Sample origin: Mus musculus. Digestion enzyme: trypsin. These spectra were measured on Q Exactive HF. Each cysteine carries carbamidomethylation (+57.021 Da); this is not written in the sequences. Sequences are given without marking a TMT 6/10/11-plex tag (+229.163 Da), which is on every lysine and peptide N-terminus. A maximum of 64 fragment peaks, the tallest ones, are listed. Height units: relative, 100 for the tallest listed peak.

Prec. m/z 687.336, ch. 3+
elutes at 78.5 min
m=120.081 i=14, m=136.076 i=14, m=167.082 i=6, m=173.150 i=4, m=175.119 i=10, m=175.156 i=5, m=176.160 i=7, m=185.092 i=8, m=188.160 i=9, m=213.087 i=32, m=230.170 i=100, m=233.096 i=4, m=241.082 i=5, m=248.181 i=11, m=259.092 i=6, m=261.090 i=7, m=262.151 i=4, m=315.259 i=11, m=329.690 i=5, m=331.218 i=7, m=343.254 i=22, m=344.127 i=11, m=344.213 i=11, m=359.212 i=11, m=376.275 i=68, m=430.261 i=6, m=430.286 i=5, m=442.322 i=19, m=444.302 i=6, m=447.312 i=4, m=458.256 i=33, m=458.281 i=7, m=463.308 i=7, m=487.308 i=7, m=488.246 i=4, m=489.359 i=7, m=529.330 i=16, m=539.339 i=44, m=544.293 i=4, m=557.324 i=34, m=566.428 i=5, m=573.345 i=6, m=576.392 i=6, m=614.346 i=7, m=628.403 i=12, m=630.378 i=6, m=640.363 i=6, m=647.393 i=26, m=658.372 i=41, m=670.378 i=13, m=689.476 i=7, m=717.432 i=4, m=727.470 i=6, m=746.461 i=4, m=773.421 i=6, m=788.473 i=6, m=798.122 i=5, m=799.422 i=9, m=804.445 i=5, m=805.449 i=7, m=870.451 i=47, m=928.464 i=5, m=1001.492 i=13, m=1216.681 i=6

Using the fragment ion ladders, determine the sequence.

In neutral form, the 3+ precursor at m/z 687.336 has a mass of 2058.986 Da.

In the y series, reading runs from the C-terminus and begins at water plus a proton (19.018):
y1 376.275: +357.257 = K(+229.16)
y2 539.339: +163.064 = Y
y3 670.378: +131.039 = M
y4 799.422: +129.044 = E
y5 928.464: +129.042 = E
Delta (MH+ - last y): 1131.53 = a stretch that the mass alone does not identify

The b series is read from the N-terminus and starts from a proton (1.007):
b1 344.213: +343.206 = N with the terminal +229.16
b2 458.256: +114.043 = N
b3 557.324: +99.068 = V
b4 658.372: +101.048 = T
b6 870.451: +212.079 = possibly D + P
b7 1001.492: +131.041 = M

Joining the ladders at b 1001.492 and y 928.464: 131.04 = M

Result: NNVT<212.079>MMEEMYK, incomplete where a mass is shown.

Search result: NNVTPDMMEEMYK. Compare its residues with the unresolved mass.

- PD: calculated 212.080, observed 212.079
Calculated mass 2058.983 Da; observed 2058.986 Da.

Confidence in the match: 0.99
Peak assignments: {"y1": 376.275, "y2": 539.339, "y3": 670.378, "y4": 799.422, "y5": 928.464, "b1": 344.213, "b2": 458.256, "b3": 557.324, "b4": 658.372, "b6": 870.451, "b7": 1001.492, "b4-H2O": 640.363, "a2": 430.261, "a3": 529.330, "a4": 630.378, "internal-PD-CO": 185.092, "internal-PD": 213.087, "internal-ME-CO": 233.096, "internal-EE-H2O": 241.082, "internal-EE": 259.092, "internal-ME": 261.090, "internal-PDM": 344.127, "immonium Y": 136.076, "whole tag": 230.170}